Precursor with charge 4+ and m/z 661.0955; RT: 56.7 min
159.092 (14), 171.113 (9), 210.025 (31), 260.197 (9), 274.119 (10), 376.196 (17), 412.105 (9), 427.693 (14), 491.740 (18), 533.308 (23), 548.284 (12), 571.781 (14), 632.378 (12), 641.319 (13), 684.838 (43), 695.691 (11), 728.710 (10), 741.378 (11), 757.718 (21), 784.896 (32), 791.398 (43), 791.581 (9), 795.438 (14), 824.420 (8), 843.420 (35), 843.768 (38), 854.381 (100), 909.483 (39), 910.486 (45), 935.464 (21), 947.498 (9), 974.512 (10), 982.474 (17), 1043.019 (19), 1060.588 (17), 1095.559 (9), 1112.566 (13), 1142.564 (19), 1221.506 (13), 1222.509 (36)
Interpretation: LGVTSVSKDSVSLSWLKPEHDGGSR
Assignment confidence: confident
Mods: none
Bond coverage: 16 of 24
Organism: Mus musculus
Measured neutral mass: 2640.353 Da
Fragment matches: 376.196 y4, 854.381 y8, 427.693 y8 2+, 982.474 y9, 491.740 y9 2+, 1095.559 y10, 548.284 y10 2+, 641.319 y11 2+, 684.838 y12 2+, 741.378 y13 2+, 784.896 y14 2+, 935.464 y17 2+, 1043.019 y19 2+, 695.691 y19 3+, 728.710 y20 3+, 757.718 y21 3+, 791.398 y22 3+, 824.420 y23 3+, 843.420 y24 3+, 171.113 b2, 974.512 b10, 274.119 int(SW), 159.092 imm. W

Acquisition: Species of origin: Mus musculus. Sample details: material: tibialis anterior muscle (pooled); extract: diGly (K-ε-GG) ubiquitin remnant peptide enrichment. Cleaved with trypsin. Recorded with HCD fragmentation (instrument: Orbitrap Fusion Lumos).